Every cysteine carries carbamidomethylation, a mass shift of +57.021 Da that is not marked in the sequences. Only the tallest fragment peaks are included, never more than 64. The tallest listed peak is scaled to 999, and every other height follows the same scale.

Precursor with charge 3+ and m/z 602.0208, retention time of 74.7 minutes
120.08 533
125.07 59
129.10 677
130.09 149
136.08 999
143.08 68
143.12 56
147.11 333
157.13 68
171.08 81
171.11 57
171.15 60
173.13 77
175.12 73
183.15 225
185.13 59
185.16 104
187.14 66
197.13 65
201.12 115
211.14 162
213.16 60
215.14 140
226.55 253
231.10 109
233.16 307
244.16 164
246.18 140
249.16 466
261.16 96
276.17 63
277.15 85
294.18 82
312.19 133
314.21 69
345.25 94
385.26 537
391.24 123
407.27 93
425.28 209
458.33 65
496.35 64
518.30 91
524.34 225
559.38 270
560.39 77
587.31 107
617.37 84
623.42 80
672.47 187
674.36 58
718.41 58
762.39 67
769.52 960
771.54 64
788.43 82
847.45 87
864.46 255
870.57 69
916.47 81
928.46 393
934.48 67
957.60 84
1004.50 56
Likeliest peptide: LFKEVTESTPLTLVVK
Estimated probability: 99%
Next best: -
Modified residues: none
Molecular formula: C84H142N18O25
Calculated monoisotopic mass: 1803.0394 Da
Bonds covered: 13 of 15
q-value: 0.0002
Measured neutral mass: 1803.041 Da
Residues whose order the peaks leave open: L1-F2, K3-E4
What each peak is: 147.11: y1, 246.18: y2, 345.25: y3, 173.13: y3++, 458.33: y4, 559.38: y5, 672.47: y6, 769.52: y7, 385.26: y7++, 870.57: y8, 957.60: y9, 261.16: b2, 518.30: b4, 617.37: b5, 718.41: b6, 847.45: b7, 129.10: y1-H2O, 130.09: y1-NH3, 916.47: b8-H2O, 233.16: a2, 294.18: int(TPL-H2O), 312.19: int(TPL), 314.21: int(TLV), 425.28: int(PLTL), 524.34: int(PLTLV), 120.08: immonium F

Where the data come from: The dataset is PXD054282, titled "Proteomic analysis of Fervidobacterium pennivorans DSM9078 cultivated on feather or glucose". This one is from Fervidobacterium pennivorans DSM 9078. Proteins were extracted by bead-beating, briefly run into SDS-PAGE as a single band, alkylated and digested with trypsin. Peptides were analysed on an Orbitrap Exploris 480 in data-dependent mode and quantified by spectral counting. The proteins were cleaved with trypsin. Instrument for these spectra: Orbitrap Exploris 480.